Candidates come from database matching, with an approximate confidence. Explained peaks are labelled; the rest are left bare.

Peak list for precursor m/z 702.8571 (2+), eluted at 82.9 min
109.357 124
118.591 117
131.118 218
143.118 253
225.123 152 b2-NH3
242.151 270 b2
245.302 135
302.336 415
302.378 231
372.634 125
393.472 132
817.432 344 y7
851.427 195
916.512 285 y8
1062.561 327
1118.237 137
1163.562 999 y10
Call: LQSC[Carbamidomethyl]VSNWLAAR (90%)
Mods: carbamidomethylation on C4
Calculated monoisotopic mass: 1403.6980 Da
Explained intensity: 46%
From protein: Sorting assembly machinery 37 kDa subunit (SAM37, P50110)
Location: 229-240
Protein's organism: Saccharomyces cerevisiae
Neutral mass: 1403.700 Da
Residues whose order the peaks leave open: L1-Q2, S3-C4, S6-R12

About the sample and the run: The sample was obtained from Saccharomyces cerevisiae. Experimental condition: material: isolated mitochondria; extract: digitonin-solubilised protein complexes, blue native gel slice; fraction: gel slice 113. Enzyme: trypsin. The spectra were recorded on Orbitrap Exploris 480.